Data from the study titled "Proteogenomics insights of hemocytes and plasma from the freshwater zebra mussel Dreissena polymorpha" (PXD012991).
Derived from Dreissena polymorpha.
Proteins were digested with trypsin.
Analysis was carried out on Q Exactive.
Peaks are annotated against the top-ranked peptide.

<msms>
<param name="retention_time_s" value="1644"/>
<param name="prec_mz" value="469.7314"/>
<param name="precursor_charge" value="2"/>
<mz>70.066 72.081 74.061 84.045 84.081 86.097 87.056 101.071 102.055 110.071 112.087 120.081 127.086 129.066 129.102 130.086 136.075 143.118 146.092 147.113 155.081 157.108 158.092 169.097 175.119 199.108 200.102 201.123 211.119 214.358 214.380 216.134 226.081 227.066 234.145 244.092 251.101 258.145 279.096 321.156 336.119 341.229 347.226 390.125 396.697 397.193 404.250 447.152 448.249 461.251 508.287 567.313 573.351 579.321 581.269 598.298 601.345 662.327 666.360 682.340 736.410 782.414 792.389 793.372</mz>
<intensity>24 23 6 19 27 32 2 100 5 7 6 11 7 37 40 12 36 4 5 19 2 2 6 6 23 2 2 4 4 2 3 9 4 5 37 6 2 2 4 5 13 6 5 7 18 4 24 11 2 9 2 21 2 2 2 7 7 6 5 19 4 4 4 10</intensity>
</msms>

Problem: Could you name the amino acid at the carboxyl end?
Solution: Lysine, K.

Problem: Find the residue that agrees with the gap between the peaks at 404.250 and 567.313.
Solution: For a gap of 163.063, the match is tyrosine (Y), with residue mass 163.063.

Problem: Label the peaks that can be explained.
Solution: {"147.113": "y1 +K", "234.145": "y2 +S", "347.226": "y3 +L", "404.250": "y4 +G", "567.313": "y5 +Y", "682.340": "y6 +D", "129.066": "b2 +GA", "129.102": "y1-H2O", "130.086": "y1-NH3", "216.134": "y2-H2O", "792.389": "y7-H2O", "793.372": "y7-NH3", "396.697": "y7-H2O^2", "397.193": "y7-NH3^2", "101.071": "a2", "200.102": "int(AQ)", "201.123": "int(LS)", "244.092": "int(QD)", "251.101": "int(DY-CO)", "258.145": "int(GLS)", "279.096": "int(DY)", "336.119": "int(DYG)", "84.045": "Q-NH3 immonium", "84.081": "K-NH3 immonium", "86.097": "L/I immonium", "136.075": "Y immonium"}

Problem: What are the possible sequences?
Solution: GAQDYGLSK
Confidence: firm, 99%
Likely co-fragmented peptide: RAIPYYR (2+), giving y1 175.119, b3 341.229, y4 598.298, b5 601.345, y6 782.414